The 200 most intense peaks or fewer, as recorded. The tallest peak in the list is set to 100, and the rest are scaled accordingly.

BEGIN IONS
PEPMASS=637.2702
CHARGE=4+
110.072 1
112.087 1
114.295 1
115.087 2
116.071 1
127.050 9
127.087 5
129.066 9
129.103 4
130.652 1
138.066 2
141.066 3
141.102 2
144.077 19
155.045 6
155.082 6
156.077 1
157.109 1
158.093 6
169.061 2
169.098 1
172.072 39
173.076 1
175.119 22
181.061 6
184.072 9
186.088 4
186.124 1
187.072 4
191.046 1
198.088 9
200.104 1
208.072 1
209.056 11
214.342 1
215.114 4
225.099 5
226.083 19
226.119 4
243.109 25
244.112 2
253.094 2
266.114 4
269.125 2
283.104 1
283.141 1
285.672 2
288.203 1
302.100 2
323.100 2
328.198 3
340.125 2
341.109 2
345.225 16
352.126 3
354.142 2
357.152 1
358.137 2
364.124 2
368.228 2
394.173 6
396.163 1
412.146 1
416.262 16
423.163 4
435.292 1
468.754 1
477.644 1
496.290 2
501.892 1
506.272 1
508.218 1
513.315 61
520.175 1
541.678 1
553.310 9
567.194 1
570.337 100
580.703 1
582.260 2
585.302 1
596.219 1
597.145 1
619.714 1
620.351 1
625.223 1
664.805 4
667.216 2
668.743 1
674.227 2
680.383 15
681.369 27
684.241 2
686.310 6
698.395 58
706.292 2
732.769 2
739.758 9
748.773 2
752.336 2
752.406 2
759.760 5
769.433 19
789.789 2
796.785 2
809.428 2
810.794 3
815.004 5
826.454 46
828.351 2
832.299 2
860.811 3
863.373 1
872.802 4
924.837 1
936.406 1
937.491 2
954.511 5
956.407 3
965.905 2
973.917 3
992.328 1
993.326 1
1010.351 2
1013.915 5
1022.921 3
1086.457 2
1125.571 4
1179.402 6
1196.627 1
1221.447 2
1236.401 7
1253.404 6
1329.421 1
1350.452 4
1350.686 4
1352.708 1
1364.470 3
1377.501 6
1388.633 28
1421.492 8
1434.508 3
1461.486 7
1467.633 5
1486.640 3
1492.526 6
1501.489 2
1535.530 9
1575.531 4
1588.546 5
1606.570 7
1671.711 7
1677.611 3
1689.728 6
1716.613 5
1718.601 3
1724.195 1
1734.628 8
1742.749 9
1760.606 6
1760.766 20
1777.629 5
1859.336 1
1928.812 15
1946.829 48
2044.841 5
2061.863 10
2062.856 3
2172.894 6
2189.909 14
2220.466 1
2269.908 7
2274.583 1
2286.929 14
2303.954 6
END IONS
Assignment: NGANGADGEAGEDGPAGNQGAQGPAGLR with a calcium ion in place of two protons (+37.947 Da) (unlocalised)
Probability correct: 0.90
Could also be: none close
Assignments: 112.087 = immonium R-NH3 | 127.087 = internal GP-CO | 129.066 = internal GA | 141.102 = internal PA-CO | 144.077 = a2 | 155.045 = b2-NH3 | 155.082 = internal GP | 157.109 = y1-H2O | 158.093 = y1-NH3 | 169.098 = internal PA | 172.072 = b2 | 173.076 = b2 M+1 | 175.119 = y1 | 186.088 = internal AN | 187.072 = internal AD | 200.104 = internal AQ | 215.114 = a3 | 225.099 = b3-H2O | 226.083 = b3-NH3 | 226.119 = internal GPA | 243.109 = b3 | 244.112 = b3 M+1 | 283.141 = internal QGP | 285.672 = y6++ | 288.203 = y2 | 302.100 = internal DGE | 328.198 = y3-NH3 | 340.125 = b4-NH3 | 345.225 = y3 | 357.152 = b4 | 358.137 = internal NGAD | 396.163 = b5-H2O | 416.262 = y4 | 496.290 = y5-NH3 | 513.315 = y5 | 553.310 = y6-NH3 | 570.337 = y6 | 681.369 = y7-NH3 | 698.395 = y7 | 752.336 = y16++ | 752.406 = y8-NH3 | 769.433 = y8 | 809.428 = y9-NH3 | 826.454 = y9 | 936.406 = y20-H2O++ | 937.491 = y10-NH3 | 954.511 = y10 | 973.917 = y21++ | 1022.921 = y22-NH3++ | 1086.457 = y24-H2O++ | 1125.571 = y12 | 1253.404 = b14 | 1350.452 = b15 | 1350.686 = y15 | 1421.492 = b16 | 1461.486 = b17-NH3 | 1486.640 = y16-NH3 | 1575.531 = b18-NH3 | 1671.711 = y18-H2O | 1689.728 = y18 | 1742.749 = y19-H2O | 1760.606 = b20-NH3 | 1760.766 = y19 | 1777.629 = b20 | 1928.812 = y21-H2O | 1946.829 = y21 | 2044.841 = y22-NH3 | 2061.863 = y22 | 2062.856 = y22 M+1 | 2172.894 = y24-NH3 | 2189.909 = y24 | 2286.929 = y25-NH3 | 2303.954 = y25

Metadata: Origin (species): Exaiptasia diaphana. Sample conditions: material: whole anemones; extract: TiO2 phosphopeptide enrichment after high pH fractionation. Digested with trypsin. Fragments with a clear isotope pattern were recalculated as singly charged ions.